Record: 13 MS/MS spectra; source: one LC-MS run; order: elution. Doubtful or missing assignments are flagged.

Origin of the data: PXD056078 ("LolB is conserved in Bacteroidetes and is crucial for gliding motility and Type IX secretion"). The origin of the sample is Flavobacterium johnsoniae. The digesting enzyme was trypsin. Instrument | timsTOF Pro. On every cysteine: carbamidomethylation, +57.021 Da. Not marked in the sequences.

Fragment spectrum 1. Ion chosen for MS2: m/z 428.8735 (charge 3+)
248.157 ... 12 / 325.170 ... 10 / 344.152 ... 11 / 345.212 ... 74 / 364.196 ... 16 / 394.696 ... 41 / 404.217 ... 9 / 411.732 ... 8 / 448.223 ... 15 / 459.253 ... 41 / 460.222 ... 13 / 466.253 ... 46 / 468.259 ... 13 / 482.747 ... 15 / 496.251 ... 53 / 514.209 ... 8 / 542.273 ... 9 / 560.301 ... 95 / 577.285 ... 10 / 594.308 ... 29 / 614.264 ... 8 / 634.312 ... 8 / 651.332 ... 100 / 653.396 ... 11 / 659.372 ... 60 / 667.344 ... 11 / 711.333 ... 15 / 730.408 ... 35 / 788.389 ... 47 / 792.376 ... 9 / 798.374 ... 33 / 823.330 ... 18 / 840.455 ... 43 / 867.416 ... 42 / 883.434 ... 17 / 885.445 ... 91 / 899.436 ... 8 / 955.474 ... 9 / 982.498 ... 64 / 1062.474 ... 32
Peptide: GMNPPHGQPGHR
Match confidence: 99%
Next best: none close
Chemical formula: C53H81N21O15S; Backbone bonds with an ion: 6 of 11; Precursor neutral mass: 1283.599 Da; Order not fixed by the main ion series: G1-N3, P9-R12
Annotated peaks:
248.157 ... 12 unassigned / 325.170 ... 10 unassigned / 344.152 ... 11 unassigned / 345.212 ... 74 unassigned / 364.196 ... 16 unassigned / 394.696 ... 41 y7^2 / 404.217 ... 9 unassigned / 411.732 ... 8 unassigned / 448.223 ... 15 unassigned / 459.253 ... 41 unassigned / 460.222 ... 13 unassigned / 466.253 ... 46 y4 / 468.259 ... 13 unassigned / 482.747 ... 15 unassigned / 496.251 ... 53 unassigned / 514.209 ... 8 unassigned / 542.273 ... 9 unassigned / 560.301 ... 95 unassigned / 577.285 ... 10 y5-17 / 594.308 ... 29 y5 / 614.264 ... 8 unassigned / 634.312 ... 8 y6-17 / 651.332 ... 100 y6 / 653.396 ... 11 unassigned / 659.372 ... 60 unassigned / 667.344 ... 11 unassigned / 711.333 ... 15 unassigned / 730.408 ... 35 unassigned / 788.389 ... 47 y7 / 792.376 ... 9 unassigned / 798.374 ... 33 unassigned / 823.330 ... 18 unassigned / 840.455 ... 43 unassigned / 867.416 ... 42 unassigned / 883.434 ... 17 unassigned / 885.445 ... 91 y8 / 899.436 ... 8 unassigned / 955.474 ... 9 unassigned / 982.498 ... 64 y9 / 1062.474 ... 32 unassigned
Probable second peptide in the scan: QAVTNPTK [z=2] - y3 345.212, y4 459.253, y5 560.301, y6 659.372, y7 730.408

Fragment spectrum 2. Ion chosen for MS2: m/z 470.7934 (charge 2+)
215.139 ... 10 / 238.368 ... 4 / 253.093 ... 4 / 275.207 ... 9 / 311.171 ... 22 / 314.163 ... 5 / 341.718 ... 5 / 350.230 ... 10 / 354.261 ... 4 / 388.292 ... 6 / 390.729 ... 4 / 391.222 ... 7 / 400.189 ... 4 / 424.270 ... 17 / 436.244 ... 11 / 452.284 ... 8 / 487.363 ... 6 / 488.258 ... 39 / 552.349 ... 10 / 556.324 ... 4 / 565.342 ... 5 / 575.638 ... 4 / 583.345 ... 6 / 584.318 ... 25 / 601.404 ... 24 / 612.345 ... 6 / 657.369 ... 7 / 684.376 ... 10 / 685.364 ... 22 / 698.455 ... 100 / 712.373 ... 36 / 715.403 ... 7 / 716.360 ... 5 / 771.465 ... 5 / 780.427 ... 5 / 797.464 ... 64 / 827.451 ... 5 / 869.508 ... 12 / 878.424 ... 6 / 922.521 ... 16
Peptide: EIPNVIKK
Match confidence: 99%
Next best: none close
Chemical formula: C43H77N11O12; Backbone bonds with an ion: 5 of 7; Precursor neutral mass: 939.572 Da; Order not fixed by the main ion series: E1-I2
Annotated peaks:
215.139 ... 10 a2 / 238.368 ... 4 unassigned / 253.093 ... 4 unassigned / 275.207 ... 9 y2 / 311.171 ... 22 int(PNV) / 314.163 ... 5 unassigned / 341.718 ... 5 unassigned / 350.230 ... 10 unassigned / 354.261 ... 4 unassigned / 388.292 ... 6 y3 / 390.729 ... 4 unassigned / 391.222 ... 7 unassigned / 400.189 ... 4 unassigned / 424.270 ... 17 unassigned / 436.244 ... 11 unassigned / 452.284 ... 8 unassigned / 487.363 ... 6 y4 / 488.258 ... 39 unassigned / 552.349 ... 10 int(PNVIK) / 556.324 ... 4 unassigned / 565.342 ... 5 unassigned / 575.638 ... 4 unassigned / 583.345 ... 6 unassigned / 584.318 ... 25 unassigned / 601.404 ... 24 y5 / 612.345 ... 6 unassigned / 657.369 ... 7 unassigned / 684.376 ... 10 unassigned / 685.364 ... 22 unassigned / 698.455 ... 100 y6 / 712.373 ... 36 unassigned / 715.403 ... 7 unassigned / 716.360 ... 5 unassigned / 771.465 ... 5 unassigned / 780.427 ... 5 unassigned / 797.464 ... 64 unassigned / 827.451 ... 5 unassigned / 869.508 ... 12 unassigned / 878.424 ... 6 unassigned / 922.521 ... 16 unassigned

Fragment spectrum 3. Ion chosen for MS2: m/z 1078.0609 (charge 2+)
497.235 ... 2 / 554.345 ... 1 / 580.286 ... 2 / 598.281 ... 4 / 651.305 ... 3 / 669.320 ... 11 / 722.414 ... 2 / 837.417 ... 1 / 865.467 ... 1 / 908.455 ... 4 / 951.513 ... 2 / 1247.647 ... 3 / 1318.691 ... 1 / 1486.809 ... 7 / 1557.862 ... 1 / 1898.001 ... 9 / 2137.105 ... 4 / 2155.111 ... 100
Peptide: GEAPAATAPAAPAQQTPAPAAPAK
Match confidence: 90%
Next best: none close
Chemical formula: C94H151N27O31; Backbone bonds with an ion: 9 of 23; Protein's organism: Flavobacterium johnsoniae; Precursor neutral mass: 2154.107 Da; Order not fixed by the main ion series: G1-A3, P4-A5, P9-A10, P12-Q14, Q15-T16, P17-K24
Annotated peaks:
497.235 ... 2 b6 / 554.345 ... 1 unassigned / 580.286 ... 2 unassigned / 598.281 ... 4 b7 / 651.305 ... 3 b8-18 / 669.320 ... 11 b8 / 722.414 ... 2 y8 / 837.417 ... 1 b10 / 865.467 ... 1 y19^2 / 908.455 ... 4 b11 / 951.513 ... 2 y10 / 1247.647 ... 3 unassigned / 1318.691 ... 1 y14 / 1486.809 ... 7 y16 / 1557.862 ... 1 y17 / 1898.001 ... 9 y21 / 2137.105 ... 4 unassigned / 2155.111 ... 100 precursor

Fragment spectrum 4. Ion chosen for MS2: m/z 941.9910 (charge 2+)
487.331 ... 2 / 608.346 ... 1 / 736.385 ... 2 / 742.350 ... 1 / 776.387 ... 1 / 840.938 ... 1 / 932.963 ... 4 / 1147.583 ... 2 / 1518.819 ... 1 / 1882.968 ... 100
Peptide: TTYKLEDLSTITSADPK
Match confidence: 60%
Next best: none close
Precursor neutral mass: 1881.967 Da
Annotated peaks:
487.331 ... 2 unassigned / 608.346 ... 1 unassigned / 736.385 ... 2 b6 / 742.350 ... 1 unassigned / 776.387 ... 1 unassigned / 840.938 ... 1 y15^2 / 932.963 ... 4 precursor-18^2 / 1147.583 ... 2 y11 / 1518.819 ... 1 unassigned / 1882.968 ... 100 precursor

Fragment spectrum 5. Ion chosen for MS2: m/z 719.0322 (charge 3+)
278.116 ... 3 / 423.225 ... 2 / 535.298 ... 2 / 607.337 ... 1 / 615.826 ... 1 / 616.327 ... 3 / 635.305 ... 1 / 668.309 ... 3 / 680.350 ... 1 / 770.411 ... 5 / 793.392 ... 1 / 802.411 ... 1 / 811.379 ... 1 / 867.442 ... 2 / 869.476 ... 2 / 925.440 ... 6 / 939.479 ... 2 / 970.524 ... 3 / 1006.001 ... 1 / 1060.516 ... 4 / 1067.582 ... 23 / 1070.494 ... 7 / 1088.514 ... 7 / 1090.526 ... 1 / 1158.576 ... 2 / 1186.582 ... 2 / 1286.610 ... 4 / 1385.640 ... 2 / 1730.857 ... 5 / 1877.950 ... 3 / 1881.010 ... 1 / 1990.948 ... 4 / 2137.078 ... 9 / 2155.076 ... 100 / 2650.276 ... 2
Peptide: YNFKDEKYPTVYLAFEK
Match confidence: 99%
Next best: none close
Chemical formula: C104H147N21O29; Backbone bonds with an ion: 9 of 16; Protein's organism: Flavobacterium johnsoniae; Precursor neutral mass: 2154.075 Da; Order not fixed by the main ion series: Y1-N2, F3-D5, E6-K7, L13-A14, F15-K17
Annotated peaks:
278.116 ... 3 b2 / 423.225 ... 2 y3 / 535.298 ... 2 unassigned / 607.337 ... 1 y5 / 615.826 ... 1 y10^2 / 616.327 ... 3 unassigned / 635.305 ... 1 b10-17^2 / 668.309 ... 3 b5 / 680.350 ... 1 unassigned / 770.411 ... 5 y6 / 793.392 ... 1 y13-17^2 / 802.411 ... 1 unassigned / 811.379 ... 1 unassigned / 867.442 ... 2 unassigned / 869.476 ... 2 y7 / 925.440 ... 6 b7 / 939.479 ... 2 y15^2 / 970.524 ... 3 y8 / 1006.001 ... 1 unassigned / 1060.516 ... 4 a8 / 1067.582 ... 23 y9 / 1070.494 ... 7 b8-18 / 1088.514 ... 7 b8 / 1090.526 ... 1 unassigned / 1158.576 ... 2 unassigned / 1186.582 ... 2 unassigned / 1286.610 ... 4 b10 / 1385.640 ... 2 unassigned / 1730.857 ... 5 unassigned / 1877.950 ... 3 y15 / 1881.010 ... 1 unassigned / 1990.948 ... 4 b16-18 / 2137.078 ... 9 unassigned / 2155.076 ... 100 precursor / 2650.276 ... 2 unassigned

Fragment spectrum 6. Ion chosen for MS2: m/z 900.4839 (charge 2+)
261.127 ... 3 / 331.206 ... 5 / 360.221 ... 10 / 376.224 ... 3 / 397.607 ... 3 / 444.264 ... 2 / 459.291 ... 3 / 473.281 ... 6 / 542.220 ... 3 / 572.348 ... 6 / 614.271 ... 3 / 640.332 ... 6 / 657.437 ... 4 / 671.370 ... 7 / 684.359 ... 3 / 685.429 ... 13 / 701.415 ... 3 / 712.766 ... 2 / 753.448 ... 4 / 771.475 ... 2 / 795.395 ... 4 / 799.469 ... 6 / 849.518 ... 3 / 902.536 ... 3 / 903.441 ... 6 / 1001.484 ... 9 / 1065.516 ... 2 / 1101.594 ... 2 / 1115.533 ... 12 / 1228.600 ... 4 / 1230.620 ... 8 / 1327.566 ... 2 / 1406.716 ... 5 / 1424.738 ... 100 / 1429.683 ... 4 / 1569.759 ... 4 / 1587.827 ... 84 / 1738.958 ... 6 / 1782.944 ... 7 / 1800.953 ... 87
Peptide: VIYPVLNTDNPDVGVGK
Match confidence: 99%
Next best: none close
Chemical formula: C81H130N20O26; Backbone bonds with an ion: 9 of 16; Protein's organism: Flavobacterium johnsoniae; Precursor neutral mass: 1798.953 Da; Order not fixed by the main ion series: V1-I2, T8-N10, P11-D12, G14-K17
Annotated peaks:
261.127 ... 3 unassigned / 331.206 ... 5 unassigned / 360.221 ... 10 y4 / 376.224 ... 3 b3 / 397.607 ... 3 unassigned / 444.264 ... 2 unassigned / 459.291 ... 3 y5 / 473.281 ... 6 b4 / 542.220 ... 3 unassigned / 572.348 ... 6 b5 / 614.271 ... 3 unassigned / 640.332 ... 6 int(PVLNTD) / 657.437 ... 4 a6 / 671.370 ... 7 y7 / 684.359 ... 3 unassigned / 685.429 ... 13 b6 / 701.415 ... 3 unassigned / 712.766 ... 2 unassigned / 753.448 ... 4 unassigned / 771.475 ... 2 a7 / 795.395 ... 4 unassigned / 799.469 ... 6 b7 / 849.518 ... 3 unassigned / 902.536 ... 3 unassigned / 903.441 ... 6 unassigned / 1001.484 ... 9 y10 / 1065.516 ... 2 unassigned / 1101.594 ... 2 unassigned / 1115.533 ... 12 y11 / 1228.600 ... 4 y12 / 1230.620 ... 8 unassigned / 1327.566 ... 2 unassigned / 1406.716 ... 5 y14-18 / 1424.738 ... 100 y14 / 1429.683 ... 4 unassigned / 1569.759 ... 4 unassigned / 1587.827 ... 84 y15 / 1738.958 ... 6 unassigned / 1782.944 ... 7 unassigned / 1800.953 ... 87 unassigned

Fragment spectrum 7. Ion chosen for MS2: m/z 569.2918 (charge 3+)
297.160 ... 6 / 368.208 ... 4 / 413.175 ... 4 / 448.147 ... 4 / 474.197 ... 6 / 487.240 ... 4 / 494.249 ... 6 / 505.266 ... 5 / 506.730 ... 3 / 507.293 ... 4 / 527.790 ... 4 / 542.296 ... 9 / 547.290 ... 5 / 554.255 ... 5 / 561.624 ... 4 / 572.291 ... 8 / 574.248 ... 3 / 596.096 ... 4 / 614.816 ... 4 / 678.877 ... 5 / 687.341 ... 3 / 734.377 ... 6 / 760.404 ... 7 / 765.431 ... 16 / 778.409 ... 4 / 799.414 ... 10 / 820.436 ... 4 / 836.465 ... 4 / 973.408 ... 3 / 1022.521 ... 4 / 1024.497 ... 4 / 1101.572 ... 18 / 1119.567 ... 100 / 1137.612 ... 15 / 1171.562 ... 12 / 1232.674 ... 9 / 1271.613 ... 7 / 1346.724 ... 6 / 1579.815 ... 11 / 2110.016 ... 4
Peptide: DLMNIPEGATFVDRK
Match confidence: 90%
Next best: none close
Chemical formula: C74H120N20O24S; Backbone bonds with an ion: 6 of 14; Precursor neutral mass: 1704.854 Da; Order not fixed by the main ion series: D1-M3, E7-G8, T10-K15
Annotated peaks:
297.160 ... 6 unassigned / 368.208 ... 4 unassigned / 413.175 ... 4 unassigned / 448.147 ... 4 unassigned / 474.197 ... 6 b4 / 487.240 ... 4 unassigned / 494.249 ... 6 unassigned / 505.266 ... 5 unassigned / 506.730 ... 3 unassigned / 507.293 ... 4 unassigned / 527.790 ... 4 unassigned / 542.296 ... 9 unassigned / 547.290 ... 5 unassigned / 554.255 ... 5 unassigned / 561.624 ... 4 unassigned / 572.291 ... 8 unassigned / 574.248 ... 3 unassigned / 596.096 ... 4 unassigned / 614.816 ... 4 unassigned / 678.877 ... 5 unassigned / 687.341 ... 3 unassigned / 734.377 ... 6 unassigned / 760.404 ... 7 unassigned / 765.431 ... 16 y6 / 778.409 ... 4 unassigned / 799.414 ... 10 unassigned / 820.436 ... 4 unassigned / 836.465 ... 4 y7 / 973.408 ... 3 unassigned / 1022.521 ... 4 y9 / 1024.497 ... 4 b10-18 / 1101.572 ... 18 y10-18 / 1119.567 ... 100 y10 / 1137.612 ... 15 unassigned / 1171.562 ... 12 b11-18 / 1232.674 ... 9 y11 / 1271.613 ... 7 b12-17 / 1346.724 ... 6 y12 / 1579.815 ... 11 unassigned / 2110.016 ... 4 unassigned

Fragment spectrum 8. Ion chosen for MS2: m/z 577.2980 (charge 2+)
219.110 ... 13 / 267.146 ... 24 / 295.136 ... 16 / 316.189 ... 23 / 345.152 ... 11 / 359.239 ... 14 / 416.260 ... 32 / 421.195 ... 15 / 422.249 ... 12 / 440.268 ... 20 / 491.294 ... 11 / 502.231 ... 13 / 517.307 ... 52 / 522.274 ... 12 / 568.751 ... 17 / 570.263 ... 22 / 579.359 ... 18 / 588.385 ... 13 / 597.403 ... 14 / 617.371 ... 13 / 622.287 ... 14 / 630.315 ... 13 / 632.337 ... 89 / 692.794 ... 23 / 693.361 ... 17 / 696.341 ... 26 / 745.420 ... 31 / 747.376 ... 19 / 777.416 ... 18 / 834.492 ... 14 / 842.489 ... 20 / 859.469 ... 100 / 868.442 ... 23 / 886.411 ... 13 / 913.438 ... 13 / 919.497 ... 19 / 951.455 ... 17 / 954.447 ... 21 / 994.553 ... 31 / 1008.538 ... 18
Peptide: FFNLDTGAIR
Match confidence: 90%
Next best: none close
Chemical formula: C53H80N14O15; Backbone bonds with an ion: 6 of 9; Precursor neutral mass: 1152.581 Da; Order not fixed by the main ion series: A8-R10
Annotated peaks:
219.110 ... 13 unassigned / 267.146 ... 24 a2 / 295.136 ... 16 unassigned / 316.189 ... 23 unassigned / 345.152 ... 11 unassigned / 359.239 ... 14 y3 / 416.260 ... 32 y4 / 421.195 ... 15 unassigned / 422.249 ... 12 unassigned / 440.268 ... 20 unassigned / 491.294 ... 11 unassigned / 502.231 ... 13 unassigned / 517.307 ... 52 y5 / 522.274 ... 12 b4 / 568.751 ... 17 unassigned / 570.263 ... 22 unassigned / 579.359 ... 18 unassigned / 588.385 ... 13 unassigned / 597.403 ... 14 unassigned / 617.371 ... 13 unassigned / 622.287 ... 14 unassigned / 630.315 ... 13 unassigned / 632.337 ... 89 y6 / 692.794 ... 23 unassigned / 693.361 ... 17 unassigned / 696.341 ... 26 unassigned / 745.420 ... 31 y7 / 747.376 ... 19 unassigned / 777.416 ... 18 unassigned / 834.492 ... 14 unassigned / 842.489 ... 20 unassigned / 859.469 ... 100 y8 / 868.442 ... 23 unassigned / 886.411 ... 13 unassigned / 913.438 ... 13 unassigned / 919.497 ... 19 unassigned / 951.455 ... 17 unassigned / 954.447 ... 21 unassigned / 994.553 ... 31 unassigned / 1008.538 ... 18 unassigned

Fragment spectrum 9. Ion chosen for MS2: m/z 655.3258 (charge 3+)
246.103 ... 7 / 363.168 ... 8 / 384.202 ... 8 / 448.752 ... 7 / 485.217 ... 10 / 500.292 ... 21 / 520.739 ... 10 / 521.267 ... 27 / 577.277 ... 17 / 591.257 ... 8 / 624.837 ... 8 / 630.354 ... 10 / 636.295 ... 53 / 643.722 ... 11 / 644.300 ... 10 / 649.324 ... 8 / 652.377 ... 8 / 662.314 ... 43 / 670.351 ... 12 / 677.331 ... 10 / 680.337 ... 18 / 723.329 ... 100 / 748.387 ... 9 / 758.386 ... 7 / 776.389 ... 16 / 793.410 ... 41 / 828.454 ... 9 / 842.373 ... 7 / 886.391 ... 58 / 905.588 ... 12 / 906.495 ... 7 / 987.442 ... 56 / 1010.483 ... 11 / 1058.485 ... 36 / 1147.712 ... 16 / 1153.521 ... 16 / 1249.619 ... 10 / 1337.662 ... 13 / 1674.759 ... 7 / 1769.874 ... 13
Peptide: TGSYSLAILATYSDGSTTR
Match confidence: 90%
Next best: none close
Chemical formula: C84H134N22O32; Backbone bonds with an ion: 7 of 18; Protein's organism: Flavobacterium johnsoniae; Precursor neutral mass: 1962.956 Da; Order not fixed by the main ion series: T1-I8, G15-R19
Annotated peaks:
246.103 ... 7 unassigned / 363.168 ... 8 unassigned / 384.202 ... 8 unassigned / 448.752 ... 7 unassigned / 485.217 ... 10 y9-18^2 / 500.292 ... 21 unassigned / 520.739 ... 10 y10-18^2 / 521.267 ... 27 y5 / 577.277 ... 17 y11-18^2 / 591.257 ... 8 unassigned / 624.837 ... 8 unassigned / 630.354 ... 10 unassigned / 636.295 ... 53 y6 / 643.722 ... 11 unassigned / 644.300 ... 10 unassigned / 649.324 ... 8 precursor-18^3 / 652.377 ... 8 unassigned / 662.314 ... 43 b7-18 / 670.351 ... 12 unassigned / 677.331 ... 10 unassigned / 680.337 ... 18 unassigned / 723.329 ... 100 y7 / 748.387 ... 9 unassigned / 758.386 ... 7 unassigned / 776.389 ... 16 unassigned / 793.410 ... 41 b8 / 828.454 ... 9 unassigned / 842.373 ... 7 unassigned / 886.391 ... 58 y8 / 905.588 ... 12 unassigned / 906.495 ... 7 b9 / 987.442 ... 56 y9 / 1010.483 ... 11 unassigned / 1058.485 ... 36 y10 / 1147.712 ... 16 unassigned / 1153.521 ... 16 unassigned / 1249.619 ... 10 unassigned / 1337.662 ... 13 y13-18 / 1674.759 ... 7 unassigned / 1769.874 ... 13 unassigned

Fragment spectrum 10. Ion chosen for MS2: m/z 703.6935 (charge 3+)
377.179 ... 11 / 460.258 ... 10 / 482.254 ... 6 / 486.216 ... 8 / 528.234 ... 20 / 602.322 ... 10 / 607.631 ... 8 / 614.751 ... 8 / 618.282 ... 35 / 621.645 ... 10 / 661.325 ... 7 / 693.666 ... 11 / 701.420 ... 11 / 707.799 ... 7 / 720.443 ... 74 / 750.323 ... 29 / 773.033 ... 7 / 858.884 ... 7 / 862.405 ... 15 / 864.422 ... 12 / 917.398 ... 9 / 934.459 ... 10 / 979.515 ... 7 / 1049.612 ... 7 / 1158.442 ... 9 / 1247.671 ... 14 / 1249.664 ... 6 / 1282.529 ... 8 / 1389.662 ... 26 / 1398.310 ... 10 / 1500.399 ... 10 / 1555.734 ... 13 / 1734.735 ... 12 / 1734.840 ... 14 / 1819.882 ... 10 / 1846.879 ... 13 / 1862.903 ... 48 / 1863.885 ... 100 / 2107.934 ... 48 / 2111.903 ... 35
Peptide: KGLQPPVPSLDDIMNEAER
Match confidence: 60%
Next best: none close
Precursor neutral mass: 2108.059 Da
Annotated peaks:
377.179 ... 11 unassigned / 460.258 ... 10 unassigned / 482.254 ... 6 unassigned / 486.216 ... 8 unassigned / 528.234 ... 20 unassigned / 602.322 ... 10 unassigned / 607.631 ... 8 unassigned / 614.751 ... 8 unassigned / 618.282 ... 35 y5 / 621.645 ... 10 unassigned / 661.325 ... 7 unassigned / 693.666 ... 11 unassigned / 701.420 ... 11 unassigned / 707.799 ... 7 unassigned / 720.443 ... 74 b7 / 750.323 ... 29 unassigned / 773.033 ... 7 unassigned / 858.884 ... 7 unassigned / 862.405 ... 15 y7 / 864.422 ... 12 unassigned / 917.398 ... 9 unassigned / 934.459 ... 10 unassigned / 979.515 ... 7 unassigned / 1049.612 ... 7 unassigned / 1158.442 ... 9 unassigned / 1247.671 ... 14 b12 / 1249.664 ... 6 unassigned / 1282.529 ... 8 unassigned / 1389.662 ... 26 unassigned / 1398.310 ... 10 unassigned / 1500.399 ... 10 unassigned / 1555.734 ... 13 unassigned / 1734.735 ... 12 unassigned / 1734.840 ... 14 b16 / 1819.882 ... 10 unassigned / 1846.879 ... 13 unassigned / 1862.903 ... 48 unassigned / 1863.885 ... 100 unassigned / 2107.934 ... 48 unassigned / 2111.903 ... 35 unassigned

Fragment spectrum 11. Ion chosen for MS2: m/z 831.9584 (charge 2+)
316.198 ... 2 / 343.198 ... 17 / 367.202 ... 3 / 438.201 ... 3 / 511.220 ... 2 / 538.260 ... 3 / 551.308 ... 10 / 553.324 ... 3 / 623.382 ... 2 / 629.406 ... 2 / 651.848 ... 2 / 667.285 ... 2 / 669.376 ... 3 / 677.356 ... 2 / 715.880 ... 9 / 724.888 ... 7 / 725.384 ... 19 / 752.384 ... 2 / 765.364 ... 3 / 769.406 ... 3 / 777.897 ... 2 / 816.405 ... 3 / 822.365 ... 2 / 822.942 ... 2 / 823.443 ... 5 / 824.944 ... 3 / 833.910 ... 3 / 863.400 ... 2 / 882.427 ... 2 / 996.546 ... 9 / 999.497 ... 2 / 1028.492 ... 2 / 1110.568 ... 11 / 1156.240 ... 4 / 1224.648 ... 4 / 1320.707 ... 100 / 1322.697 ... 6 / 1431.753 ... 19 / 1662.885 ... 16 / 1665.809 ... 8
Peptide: TLQPLDTETIFASVK
Match confidence: 90%
Next best: none close
Chemical formula: C75H123N17O25; Backbone bonds with an ion: 6 of 14; Precursor neutral mass: 1661.902 Da; Order not fixed by the main ion series: T1-L2, P4-L5, D6-T7, E8-T9, F11-K15
Annotated peaks:
316.198 ... 2 unassigned / 343.198 ... 17 b3 / 367.202 ... 3 unassigned / 438.201 ... 3 unassigned / 511.220 ... 2 unassigned / 538.260 ... 3 unassigned / 551.308 ... 10 y5 / 553.324 ... 3 b5 / 623.382 ... 2 unassigned / 629.406 ... 2 unassigned / 651.848 ... 2 y12-18^2 / 667.285 ... 2 unassigned / 669.376 ... 3 unassigned / 677.356 ... 2 unassigned / 715.880 ... 9 y13-18^2 / 724.888 ... 7 y13^2 / 725.384 ... 19 unassigned / 752.384 ... 2 b7-17 / 765.364 ... 3 unassigned / 769.406 ... 3 b7 / 777.897 ... 2 unassigned / 816.405 ... 3 unassigned / 822.365 ... 2 unassigned / 822.942 ... 2 precursor-18^2 / 823.443 ... 5 precursor-17^2 / 824.944 ... 3 unassigned / 833.910 ... 3 unassigned / 863.400 ... 2 unassigned / 882.427 ... 2 unassigned / 996.546 ... 9 unassigned / 999.497 ... 2 b9 / 1028.492 ... 2 unassigned / 1110.568 ... 11 y10 / 1156.240 ... 4 unassigned / 1224.648 ... 4 unassigned / 1320.707 ... 100 y12 / 1322.697 ... 6 unassigned / 1431.753 ... 19 y13-17 / 1662.885 ... 16 precursor / 1665.809 ... 8 unassigned

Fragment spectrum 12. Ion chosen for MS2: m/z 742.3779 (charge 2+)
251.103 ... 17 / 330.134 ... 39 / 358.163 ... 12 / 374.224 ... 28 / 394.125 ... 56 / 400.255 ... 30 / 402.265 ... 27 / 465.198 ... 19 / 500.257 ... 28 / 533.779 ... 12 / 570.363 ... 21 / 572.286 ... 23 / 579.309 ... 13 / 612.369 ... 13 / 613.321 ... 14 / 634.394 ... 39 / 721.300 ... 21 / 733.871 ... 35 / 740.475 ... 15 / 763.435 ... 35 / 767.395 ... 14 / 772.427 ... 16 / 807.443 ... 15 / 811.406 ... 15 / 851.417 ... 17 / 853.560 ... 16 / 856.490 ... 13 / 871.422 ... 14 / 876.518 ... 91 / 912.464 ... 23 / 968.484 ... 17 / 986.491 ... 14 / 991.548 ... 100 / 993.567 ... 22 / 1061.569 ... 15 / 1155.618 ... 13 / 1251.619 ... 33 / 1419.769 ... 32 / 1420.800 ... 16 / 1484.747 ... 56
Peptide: DVDYDIEFIGGIK
Match confidence: 90%
Next best: none close
Chemical formula: C68H102N14O23; Backbone bonds with an ion: 5 of 12; Protein's organism: Flavobacterium johnsoniae; Precursor neutral mass: 1482.741 Da; Order not fixed by the main ion series: D1-D3, F8-K13
Annotated peaks:
251.103 ... 17 unassigned / 330.134 ... 39 b3 / 358.163 ... 12 int(DIE) / 374.224 ... 28 unassigned / 394.125 ... 56 int(DYD) / 400.255 ... 30 unassigned / 402.265 ... 27 unassigned / 465.198 ... 19 unassigned / 500.257 ... 28 unassigned / 533.779 ... 12 unassigned / 570.363 ... 21 unassigned / 572.286 ... 23 unassigned / 579.309 ... 13 unassigned / 612.369 ... 13 unassigned / 613.321 ... 14 unassigned / 634.394 ... 39 y6 / 721.300 ... 21 b6 / 733.871 ... 35 unassigned / 740.475 ... 15 unassigned / 763.435 ... 35 y7 / 767.395 ... 14 unassigned / 772.427 ... 16 unassigned / 807.443 ... 15 unassigned / 811.406 ... 15 unassigned / 851.417 ... 17 unassigned / 853.560 ... 16 unassigned / 856.490 ... 13 unassigned / 871.422 ... 14 unassigned / 876.518 ... 91 y8 / 912.464 ... 23 unassigned / 968.484 ... 17 unassigned / 986.491 ... 14 unassigned / 991.548 ... 100 y9 / 993.567 ... 22 unassigned / 1061.569 ... 15 unassigned / 1155.618 ... 13 unassigned / 1251.619 ... 33 y11-18 / 1419.769 ... 32 unassigned / 1420.800 ... 16 unassigned / 1484.747 ... 56 unassigned

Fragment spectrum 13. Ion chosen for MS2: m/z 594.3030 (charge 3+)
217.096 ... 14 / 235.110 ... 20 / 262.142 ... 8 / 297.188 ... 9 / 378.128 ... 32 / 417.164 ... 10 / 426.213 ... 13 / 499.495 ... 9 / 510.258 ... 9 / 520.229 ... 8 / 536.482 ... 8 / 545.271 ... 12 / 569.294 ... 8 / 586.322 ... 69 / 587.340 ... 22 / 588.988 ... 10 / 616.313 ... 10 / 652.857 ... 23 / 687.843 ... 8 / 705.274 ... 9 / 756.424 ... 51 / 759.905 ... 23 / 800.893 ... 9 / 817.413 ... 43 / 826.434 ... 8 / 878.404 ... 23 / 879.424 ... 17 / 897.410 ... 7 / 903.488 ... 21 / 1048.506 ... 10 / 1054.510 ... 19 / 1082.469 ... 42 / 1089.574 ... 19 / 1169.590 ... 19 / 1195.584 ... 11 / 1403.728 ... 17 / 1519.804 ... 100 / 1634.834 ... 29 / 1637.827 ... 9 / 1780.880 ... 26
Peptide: FDDVSKWFGLPNIDK
Match confidence: 99%
Next best: none close
Chemical formula: C84H121N19O24; Backbone bonds with an ion: 9 of 14; Protein's organism: Flavobacterium johnsoniae; Precursor neutral mass: 1779.887 Da; Order not fixed by the main ion series: S5-K6, G9-L10, P11-I13, D14-K15
Annotated peaks:
217.096 ... 14 unassigned / 235.110 ... 20 a2 / 262.142 ... 8 y2 / 297.188 ... 9 unassigned / 378.128 ... 32 b3 / 417.164 ... 10 int(DDVS) / 426.213 ... 13 unassigned / 499.495 ... 9 unassigned / 510.258 ... 9 unassigned / 520.229 ... 8 unassigned / 536.482 ... 8 unassigned / 545.271 ... 12 unassigned / 569.294 ... 8 y5-17 / 586.322 ... 69 y5 / 587.340 ... 22 unassigned / 588.988 ... 10 unassigned / 616.313 ... 10 unassigned / 652.857 ... 23 y11^2 / 687.843 ... 8 unassigned / 705.274 ... 9 unassigned / 756.424 ... 51 y7 / 759.905 ... 23 y13^2 / 800.893 ... 9 unassigned / 817.413 ... 43 y14^2 / 826.434 ... 8 unassigned / 878.404 ... 23 b7 / 879.424 ... 17 unassigned / 897.410 ... 7 unassigned / 903.488 ... 21 y8 / 1048.506 ... 10 unassigned / 1054.510 ... 19 unassigned / 1082.469 ... 42 unassigned / 1089.574 ... 19 y9 / 1169.590 ... 19 unassigned / 1195.584 ... 11 b10 / 1403.728 ... 17 unassigned / 1519.804 ... 100 unassigned / 1634.834 ... 29 unassigned / 1637.827 ... 9 unassigned / 1780.880 ... 26 unassigned